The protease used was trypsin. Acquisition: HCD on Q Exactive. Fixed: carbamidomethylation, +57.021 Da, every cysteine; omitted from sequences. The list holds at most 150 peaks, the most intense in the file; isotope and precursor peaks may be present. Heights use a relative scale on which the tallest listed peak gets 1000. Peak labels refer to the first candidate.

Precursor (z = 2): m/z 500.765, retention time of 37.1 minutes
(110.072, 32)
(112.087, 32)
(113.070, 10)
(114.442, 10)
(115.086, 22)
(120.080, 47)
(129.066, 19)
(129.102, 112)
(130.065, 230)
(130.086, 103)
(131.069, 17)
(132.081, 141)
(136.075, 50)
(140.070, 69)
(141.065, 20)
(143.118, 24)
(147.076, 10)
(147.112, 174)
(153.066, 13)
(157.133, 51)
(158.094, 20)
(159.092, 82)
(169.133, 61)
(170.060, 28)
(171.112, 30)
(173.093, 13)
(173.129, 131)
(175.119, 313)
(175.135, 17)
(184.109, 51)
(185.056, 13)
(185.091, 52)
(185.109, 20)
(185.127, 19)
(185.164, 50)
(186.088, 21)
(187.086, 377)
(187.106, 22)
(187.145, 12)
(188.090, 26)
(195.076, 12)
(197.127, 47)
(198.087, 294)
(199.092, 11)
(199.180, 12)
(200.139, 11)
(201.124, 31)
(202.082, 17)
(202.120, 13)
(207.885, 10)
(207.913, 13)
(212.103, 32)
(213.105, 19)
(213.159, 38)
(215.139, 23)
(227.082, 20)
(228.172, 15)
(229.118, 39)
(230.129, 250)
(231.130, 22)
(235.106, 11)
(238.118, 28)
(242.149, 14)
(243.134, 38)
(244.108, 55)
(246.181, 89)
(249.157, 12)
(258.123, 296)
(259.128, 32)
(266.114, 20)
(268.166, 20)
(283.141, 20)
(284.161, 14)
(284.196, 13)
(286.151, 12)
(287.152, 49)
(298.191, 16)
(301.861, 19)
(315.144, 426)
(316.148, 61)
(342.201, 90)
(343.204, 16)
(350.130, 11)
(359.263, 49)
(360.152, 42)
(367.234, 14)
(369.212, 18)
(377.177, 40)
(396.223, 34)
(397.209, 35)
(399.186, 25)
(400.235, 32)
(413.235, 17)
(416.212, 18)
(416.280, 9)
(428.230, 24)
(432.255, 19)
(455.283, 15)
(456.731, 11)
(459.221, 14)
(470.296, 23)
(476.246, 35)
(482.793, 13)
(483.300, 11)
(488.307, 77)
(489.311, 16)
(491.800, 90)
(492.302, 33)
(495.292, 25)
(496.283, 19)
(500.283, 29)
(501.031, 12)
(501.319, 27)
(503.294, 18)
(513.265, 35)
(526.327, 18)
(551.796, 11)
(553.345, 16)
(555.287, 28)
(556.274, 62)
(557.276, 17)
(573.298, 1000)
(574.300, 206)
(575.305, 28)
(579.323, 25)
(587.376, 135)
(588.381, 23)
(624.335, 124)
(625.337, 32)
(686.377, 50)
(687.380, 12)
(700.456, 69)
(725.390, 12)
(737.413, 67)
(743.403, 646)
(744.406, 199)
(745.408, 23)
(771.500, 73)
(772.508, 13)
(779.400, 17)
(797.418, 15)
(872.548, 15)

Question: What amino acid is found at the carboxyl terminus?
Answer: Arginine (R)

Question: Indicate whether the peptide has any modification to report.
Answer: The answer is no.

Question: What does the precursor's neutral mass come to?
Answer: Evaluating 2 × (m/z − 1.00728) gives 999.515 Da.

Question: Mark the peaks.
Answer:
* 175.119 = y1
* 377.177 = y3
* 476.246 = y4
* 573.298 = y5
* 287.152 = y5++
* 686.377 = y6
* 743.403 = y7
* 258.123 = b2
* 315.144 = b3
* 428.230 = b4
* 158.094 = y1-NH3
* 360.152 = y3-NH3
* 459.221 = y4-NH3
* 555.287 = y5-H2O
* 556.274 = y5-NH3
* 725.390 = y7-H2O
* 456.731 = y8-NH3++
* 230.129 = a2
* 400.235 = a4
* 143.118 = internal-GL-CO
* 169.133 = internal-PV-CO
* 171.112 = internal-GL
* 187.106 = internal-VS
* 197.127 = internal-PV
* 244.108 = internal-WG
* 268.166 = internal-GLP
* 284.161 = internal-PVS
* 367.234 = internal-GLPV
* 399.186 = internal-PVSD
* 112.087 = imm. R-NH3
* 159.092 = imm. W
* 231.130 = a2 iso1
* 259.128 = b2 iso1
* 316.148 = b3 iso1
* 557.276 = y5-NH3 iso1
* 574.300 = y5 iso1
* 575.305 = y5 iso2
* 687.380 = y6 iso1
* 744.406 = y7 iso1
* 745.408 = y7 iso2

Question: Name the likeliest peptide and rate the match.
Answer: AWGLPVSDR
Probability correct: 99%

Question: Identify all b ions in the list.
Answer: b2, b3 and b4.

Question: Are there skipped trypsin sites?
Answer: No.

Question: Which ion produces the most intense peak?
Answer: At m/z 573.298 the ion is y5, which denotes the last 5 residues (PVSDR), charge 1+.